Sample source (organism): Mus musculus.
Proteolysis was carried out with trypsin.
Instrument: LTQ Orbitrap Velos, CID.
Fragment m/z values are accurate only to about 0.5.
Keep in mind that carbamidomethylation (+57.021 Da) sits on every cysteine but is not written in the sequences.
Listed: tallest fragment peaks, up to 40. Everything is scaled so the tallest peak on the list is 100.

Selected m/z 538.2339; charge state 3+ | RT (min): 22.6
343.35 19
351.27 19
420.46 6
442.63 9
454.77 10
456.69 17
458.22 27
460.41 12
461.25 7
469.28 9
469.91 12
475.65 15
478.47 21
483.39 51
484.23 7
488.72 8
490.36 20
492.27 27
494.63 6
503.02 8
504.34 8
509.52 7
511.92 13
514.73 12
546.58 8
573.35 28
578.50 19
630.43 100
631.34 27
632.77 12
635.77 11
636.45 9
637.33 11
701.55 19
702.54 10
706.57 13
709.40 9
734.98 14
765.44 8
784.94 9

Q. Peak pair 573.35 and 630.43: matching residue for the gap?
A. The spacing of 57.08 matches glycine (G), whose residue mass is 57.02.

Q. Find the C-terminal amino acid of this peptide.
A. R = arginine.

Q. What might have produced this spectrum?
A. GSGM[Oxidation]CKAGFAGDDAPR
Posterior probability: 99%
Other candidates: none found

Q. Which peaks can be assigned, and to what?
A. [(343.35, "y3"), (458.22, "y4"), (573.35, "y5"), (630.43, "y6"), (701.55, "y7"), (351.27, "y7++"), (706.57, "y13++"), (734.98, "y14++"), (637.33, "b6"), (765.44, "b8"), (456.69, "b9++"), (492.27, "b10++"), (578.50, "b12++"), (635.77, "b13++"), (483.39, "b10-H2O++"), (511.92, "b11-H2O++"), (631.34, "y6 13C"), (702.54, "y7 13C")]

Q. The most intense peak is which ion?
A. The ion y6 accounts for m/z 630.43: the last 6 residues (GDDAPR), charge 1+.

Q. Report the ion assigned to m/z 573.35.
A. m/z 573.35 is identified as y5, representing the last 5 residues (DDAPR), charge 1+.